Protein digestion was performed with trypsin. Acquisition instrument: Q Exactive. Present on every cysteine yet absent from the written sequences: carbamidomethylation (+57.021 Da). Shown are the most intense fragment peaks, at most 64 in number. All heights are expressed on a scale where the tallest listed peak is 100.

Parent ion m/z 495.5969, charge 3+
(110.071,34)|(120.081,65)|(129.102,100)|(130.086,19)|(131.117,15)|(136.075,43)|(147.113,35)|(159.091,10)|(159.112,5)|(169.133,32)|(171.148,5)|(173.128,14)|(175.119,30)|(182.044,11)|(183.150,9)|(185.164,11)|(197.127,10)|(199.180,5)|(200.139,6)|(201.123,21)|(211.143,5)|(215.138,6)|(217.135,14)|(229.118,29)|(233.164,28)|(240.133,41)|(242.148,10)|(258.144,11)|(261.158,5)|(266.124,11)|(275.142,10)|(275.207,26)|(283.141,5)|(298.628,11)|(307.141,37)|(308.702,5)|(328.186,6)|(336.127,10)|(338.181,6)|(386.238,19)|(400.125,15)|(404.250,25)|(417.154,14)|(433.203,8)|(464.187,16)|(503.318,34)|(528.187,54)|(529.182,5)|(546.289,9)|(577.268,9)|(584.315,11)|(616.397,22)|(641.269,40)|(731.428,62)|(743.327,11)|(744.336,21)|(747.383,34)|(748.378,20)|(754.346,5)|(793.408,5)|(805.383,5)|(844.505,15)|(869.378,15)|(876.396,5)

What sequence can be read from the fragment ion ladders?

Neutral precursor mass: 1483.769 Da, from m/z 495.5969 at charge 3+.

The y series is read from the C-terminus and starts from water plus a proton (19.018):
y1 147.113: +128.095 = K
y2 275.207: +128.094 = K
y3 404.250: +129.043 = E
y4 503.318: +99.068 = V
y5 616.397: +113.079 = L/I
y6 731.428: +115.031 = D
y7 844.505: +113.077 = L/I
Last y ion to MH+: 640.27 = a gap, not read here

The b series is read from the N-terminus and starts from a proton (1.007):
b? 400.125: +399.118 = a gap, not read here
b? 528.187: +128.062 = Q
b? 641.269: +113.082 = L/I
b? 754.346: +113.077 = L/I
b? 869.378: +115.032 = D

Result: {399.118}QLLDLVEKK, incomplete where a mass is shown. Mass does not tell L from I, so L stands for either.

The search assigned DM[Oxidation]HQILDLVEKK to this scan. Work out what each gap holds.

399.118 Da is DM[Oxidation]H, whose residues add up to 399.121.
Its calculated mass is 1483.770 Da, and the precursor gives 1483.769.

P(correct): 0.99
Matched peaks: y1 (147.113); y2 (275.207); y3 (404.250); y4 (503.318); y5 (616.397); y5^2 (308.702); y6 (731.428); y7 (844.505); b3 (400.125); b4 (528.187); b5 (641.269); b6 (754.346); b7 (869.378); y1-18 (129.102); y1-17 (130.086); y3-18 (386.238); b3-64 (336.127); b4-64 (464.187); b5-64 (577.268); b7-64 (805.383); internal-DLV (328.186); immonium H (110.071)